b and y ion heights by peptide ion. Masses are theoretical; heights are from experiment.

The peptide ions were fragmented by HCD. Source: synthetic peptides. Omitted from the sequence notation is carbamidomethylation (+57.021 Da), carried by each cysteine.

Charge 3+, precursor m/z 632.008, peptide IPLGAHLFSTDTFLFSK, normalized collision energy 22
147.113 4 y1
211.144 34 b2
234.145 12 y2
295.176 12 b6(2+)
324.228 7 b3
351.719 25 b7(2+)
381.213 9 y3
425.253 37 b8(2+)
468.769 16 b9(2+)
479.748 3 y8(2+)
494.297 8 y4
519.293 8 b10(2+)
523.264 4 y9(2+)
576.806 20 b11(2+)
589.346 22 b6
596.798 7 y10(2+)
627.330 17 b12(2+)
641.366 14 y5
653.340 8 y11(2+)
700.864 7 b13(2+)
702.430 15 b7
721.869 3 y12(2+)
742.413 21 y6
757.388 12 y13(2+)
785.899 34 y14(2+)
842.441 100 y15(2+)
849.498 4 b8
857.440 19 y7
890.967 91 y16(2+)
936.530 4 b9
958.488 13 y8
1045.520 33 y9
1192.589 14 y10
1305.672 3 y11

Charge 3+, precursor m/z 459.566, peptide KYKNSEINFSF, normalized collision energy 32
166.086 100 y1
253.118 10 y2
292.166 2 b2
375.693 2 b6(2+)
420.261 2 b3
432.235 2 b7(2+)
489.256 8 b8(2+)
621.336 3 b5
750.378 5 b6
863.462 4 b7
977.505 8 b8

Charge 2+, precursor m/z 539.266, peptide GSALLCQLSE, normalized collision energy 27
145.061 14 b2
216.098 40 b3
329.182 86 b4
442.266 34 b5
476.235 28 y4
636.266 100 y5
749.350 73 y6
862.434 32 y7

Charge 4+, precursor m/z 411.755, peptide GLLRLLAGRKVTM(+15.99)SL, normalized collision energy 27
132.102 10 y1
171.113 12 b2
219.134 9 y2
220.653 2 b4(2+)
277.195 1 b5(2+)
284.197 1 b3
366.169 1 y3
440.298 7 b4
454.275 11 y12(3+)
475.817 1 b9(2+)
489.774 20 y9(2+)
491.969 100 y13(3+)
504.973 3 b14(3+)
529.664 3 y14(3+)
546.316 6 y10(2+)
553.382 6 b5
602.858 1 y11(2+)
680.908 7 y12(2+)

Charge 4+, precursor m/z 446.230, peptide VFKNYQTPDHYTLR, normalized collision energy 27
175.119 7 y1
247.144 5 b2
276.661 1 y4(2+)
288.203 3 y2
301.156 2 y7(3+)
326.676 1 b5(2+)
334.838 1 y8(3+)
345.190 19 y5(2+)
375.239 1 b3
389.251 14 y3
390.706 1 b6(2+)
402.704 5 y6(2+)
441.229 1 b7(2+)
451.230 43 y7(2+)
489.282 2 b4
489.756 1 b8(2+)
501.754 35 y8(2+)
512.592 55 y12(3+)
547.269 3 b9(2+)
552.314 24 y4
561.614 100 y13(3+)
565.783 5 y9(2+)
647.315 15 y10(2+)
689.373 11 y5
704.336 52 y11(2+)
768.384 4 y12(2+)
780.404 1 b6
804.396 6 b13(2+)
804.400 6 y6
901.453 21 y7
1002.500 7 y8
1130.559 3 y9

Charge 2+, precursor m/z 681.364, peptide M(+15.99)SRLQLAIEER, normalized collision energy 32
175.119 87 y1
304.162 100 y2
408.723 5 b7(2+)
433.204 8 y3
546.288 7 y4
607.846 11 y10(2+)
617.325 35 y5
632.318 5 b5
730.409 22 y6
745.403 6 b6
816.440 14 b7
858.468 17 y7
929.524 10 b8
971.552 22 y8
1058.566 35 b9
1187.609 13 b10

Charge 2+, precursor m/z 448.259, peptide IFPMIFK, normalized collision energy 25
147.113 1 y1
261.160 17 b2
294.181 7 y2
318.183 26 y5(2+)
358.213 1 b3
391.717 3 y6(2+)
407.265 6 y3
489.253 5 b4
538.306 4 y4
635.359 100 y5
782.427 9 y6

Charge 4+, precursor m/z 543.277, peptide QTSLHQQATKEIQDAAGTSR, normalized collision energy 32
175.119 6 y1
182.103 1 y3(2+)
230.114 3 b2
246.132 4 y5(2+)
262.151 9 y2
281.651 1 y6(2+)
348.177 3 b6(2+)
363.199 11 y3
403.194 14 y8(2+)
420.220 100 y4
430.230 1 b4
449.900 3 y13(3+)
455.909 2 b12(3+)
491.257 100 y5
492.586 3 y14(3+)
498.249 1 b9(2+)
535.273 6 y15(3+)
562.294 37 y6
562.296 37 b10(2+)
567.289 5 b5
580.959 11 y16(3+)
588.304 4 y11(2+)
618.654 1 y17(3+)
626.818 1 b11(2+)
638.828 6 y12(2+)
647.664 9 y18(3+)
674.347 16 y13(2+)
677.321 52 y7
681.347 9 y19(3+)
683.360 7 b12(2+)
695.347 8 b6
738.376 8 y14(2+)
802.405 5 y15(2+)
805.380 21 y8
823.406 4 b7
870.935 1 y16(2+)
918.464 8 y9
995.490 4 b9
1047.506 6 y10